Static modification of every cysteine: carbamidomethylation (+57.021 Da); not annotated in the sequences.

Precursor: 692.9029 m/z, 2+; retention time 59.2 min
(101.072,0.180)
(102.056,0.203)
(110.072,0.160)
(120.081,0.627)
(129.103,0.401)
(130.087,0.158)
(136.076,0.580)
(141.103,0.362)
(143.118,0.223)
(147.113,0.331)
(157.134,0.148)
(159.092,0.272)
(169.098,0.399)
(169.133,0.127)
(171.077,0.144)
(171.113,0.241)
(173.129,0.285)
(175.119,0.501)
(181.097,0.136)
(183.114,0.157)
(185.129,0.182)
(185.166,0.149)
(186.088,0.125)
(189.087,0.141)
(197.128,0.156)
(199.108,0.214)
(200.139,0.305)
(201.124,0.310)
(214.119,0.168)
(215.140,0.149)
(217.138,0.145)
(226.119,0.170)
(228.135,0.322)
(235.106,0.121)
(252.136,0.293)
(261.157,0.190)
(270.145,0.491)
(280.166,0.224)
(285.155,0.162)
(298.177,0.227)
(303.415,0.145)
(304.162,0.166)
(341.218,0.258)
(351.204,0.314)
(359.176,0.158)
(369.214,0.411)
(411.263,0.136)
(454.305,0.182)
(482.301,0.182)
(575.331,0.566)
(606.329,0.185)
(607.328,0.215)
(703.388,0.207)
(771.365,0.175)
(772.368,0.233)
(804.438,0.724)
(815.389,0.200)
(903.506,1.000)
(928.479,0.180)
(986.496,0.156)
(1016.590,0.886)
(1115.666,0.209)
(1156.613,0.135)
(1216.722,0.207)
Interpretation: APTVIVTQPGFVR [confident, 99%]
Modified residues: none; Elemental formula: C64H105N17O17; Calculated mass: 1383.7874 Da; Precursor mass error: +2.8 ppm; Explained intensity: 58%; Bonds covered: 8 of 12; Protein match: Placenta-specific gene 8 protein (Plac8, Q9JI48); Residues: 4-16
Explained peaks:
- 101.072: imm Q
- 120.081: imm F
- 141.103: a2
- 169.098: b2
- 171.113: internal-PT-CO
- 173.129: internal-TV-CO
- 175.119: y1
- 181.097: internal-PT-H2O
- 183.114: internal-TV-H2O
- 199.108: internal-PT
- 201.124: internal-TV
- 226.119: internal-QP
- 252.136: b3-H2O
- 270.145: b3
- 280.166: internal-PTV-H2O
- 298.177: internal-PTV
- 341.218: a4
- 351.204: b4-H2O
- 369.214: b4
- 411.263: internal-PTVI
- 454.305: a5
- 482.301: b5
- 575.331: y5
- 703.388: y6
- 804.438: y7
- 903.506: y8
- 1016.590: y9
- 1115.666: y10

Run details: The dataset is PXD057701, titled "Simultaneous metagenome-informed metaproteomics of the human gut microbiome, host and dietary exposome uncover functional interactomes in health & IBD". Organisms in this study: Homo sapiens and Mus musculus. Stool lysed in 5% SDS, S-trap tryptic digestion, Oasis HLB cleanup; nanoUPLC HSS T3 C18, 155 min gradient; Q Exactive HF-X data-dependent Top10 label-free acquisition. The enzyme used for digestion was trypsin. Fragmentation by HCD.